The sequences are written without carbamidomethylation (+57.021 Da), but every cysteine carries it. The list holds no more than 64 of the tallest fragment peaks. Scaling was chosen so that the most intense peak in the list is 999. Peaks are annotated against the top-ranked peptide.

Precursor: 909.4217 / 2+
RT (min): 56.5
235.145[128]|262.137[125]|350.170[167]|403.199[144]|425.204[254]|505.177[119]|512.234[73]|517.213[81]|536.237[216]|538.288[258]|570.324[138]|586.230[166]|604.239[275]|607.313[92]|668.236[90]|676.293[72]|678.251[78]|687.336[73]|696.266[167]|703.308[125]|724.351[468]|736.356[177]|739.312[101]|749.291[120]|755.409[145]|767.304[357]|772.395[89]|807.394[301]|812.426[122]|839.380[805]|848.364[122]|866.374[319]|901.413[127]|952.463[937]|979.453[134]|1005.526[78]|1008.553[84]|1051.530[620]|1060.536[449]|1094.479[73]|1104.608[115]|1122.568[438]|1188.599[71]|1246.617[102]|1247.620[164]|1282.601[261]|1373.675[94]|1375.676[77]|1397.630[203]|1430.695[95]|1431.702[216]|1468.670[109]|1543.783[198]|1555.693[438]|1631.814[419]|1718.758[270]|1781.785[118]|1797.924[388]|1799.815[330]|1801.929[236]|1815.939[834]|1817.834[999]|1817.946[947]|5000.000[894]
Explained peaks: 262.137 = y2; 425.204 = y3; 538.288 = y4; 724.351 = y6; 839.380 = y7; 952.463 = y8; 1051.530 = y9; 1122.568 = y10; 1282.601 = y11; 1397.630 = y12; 1468.670 = y13; 1555.693 = y14; 1718.758 = y15; 350.170 = b3; 536.237 = b5; 696.266 = b6; 767.304 = b7; 866.374 = b8; 979.453 = b9; 1094.479 = b10; 403.199 = b4-H2O; 678.251 = b6-H2O; 749.291 = b7-H2O; 848.364 = b8-H2O; 235.145 = a2; 739.312 = a7; 1817.834 = parent
Rank 1: VYSADCAVIDGELYDK
Confidence in the match: high, 99%
Alternative assignments: nothing close
Molecular formula: C79H120N18O29S | Error: +5.5 ppm | Cleavages seen: 13 of 15 | Residues the ladder does not order: G11-E12, D15-K16
Further peaks fit a co-eluting peptide: AISLGQGQGPVAEDMITK [z=2] - 570.324 = b6; 607.313 = y5; 736.356 = y6; 755.409 = b8; 807.394 = y7; 812.426 = b9; 1008.553 = b11; 1060.536 = y10; 1188.599 = y11; 1373.675 = y13; 1430.695 = y14; 1543.783 = y15

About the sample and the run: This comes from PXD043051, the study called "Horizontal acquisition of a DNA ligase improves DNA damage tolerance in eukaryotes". Taxonomy: Adineta vaga. Sample conditions: material: whole animal soluble protein extract. The proteins were cleaved with trypsin. Instrument: timsTOF Pro.